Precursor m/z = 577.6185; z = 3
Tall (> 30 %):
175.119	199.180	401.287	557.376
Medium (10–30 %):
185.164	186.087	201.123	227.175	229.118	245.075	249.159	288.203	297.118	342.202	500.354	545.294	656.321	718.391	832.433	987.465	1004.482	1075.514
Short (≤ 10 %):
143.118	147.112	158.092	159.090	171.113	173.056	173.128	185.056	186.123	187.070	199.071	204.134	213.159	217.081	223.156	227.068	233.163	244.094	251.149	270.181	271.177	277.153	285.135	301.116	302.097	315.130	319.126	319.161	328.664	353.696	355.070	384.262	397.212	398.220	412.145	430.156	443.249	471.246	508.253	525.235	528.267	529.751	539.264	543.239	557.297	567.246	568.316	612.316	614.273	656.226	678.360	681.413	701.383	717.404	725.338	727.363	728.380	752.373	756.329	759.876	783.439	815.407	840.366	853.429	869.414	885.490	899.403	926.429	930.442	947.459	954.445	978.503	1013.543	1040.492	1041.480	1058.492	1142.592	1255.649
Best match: LLDEGQAGDN[Deamidated]C[Carbamidomethyl]GVLLR
Confidence: confident
Molecular formula: C71H119N21O27S
Calculated mass: 1729.8305 Da
Cleavages seen: 14 of 15
Protein: Elongation factor Tu (tuf, Q6MJ00)
Residues: 267-282
Taxon: Bdellovibrio bacteriovorus
Order not shown by the fragments: none
Annotated peaks: 158.092 y_1-17, 173.056 internal GD, 175.119 y_1, 185.164 internal VL-28, 186.087 internal GQ, 187.070 internal EG, 199.180 a_2, 201.123 internal LD-28, 213.159 internal VL, 217.081 internal DE-28, 227.068 internal DE-18, 227.175 b_2, 229.118 internal LD, 244.094 internal AGD, 245.075 internal DE, 270.181 internal GVL, 271.177 y_2-17, 288.203 y_2, 297.118 internal EGQ-18, 302.097 internal DEG, 315.130 internal EGQ, 342.202 b_3, 384.262 y_3-17, 401.287 y_3, 430.156 internal DEGQ, 443.249 a_4, 471.246 b_4, 500.354 y_4, 528.267 b_5, 529.751 y_10-17^2, 557.376 y_5, 656.321 b_6, 717.404 y_6, 727.363 b_7, 815.407 y_7-17, 832.433 y_7, 899.403 b_9, 930.442 y_8-17, 947.459 y_8, 987.465 y_9-17, 1004.482 y_9, 1058.492 y_10-17, 1075.514 y_10

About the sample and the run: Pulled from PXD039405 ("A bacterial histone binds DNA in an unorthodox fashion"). Experimental condition: organism: Bdellovibrio bacteriovorus; material: cells; extract: whole cell extract; method: Q Exactive, HCD, 120 min gradient. Cleavage enzyme: trypsin. MS2 fragmentation method: HCD.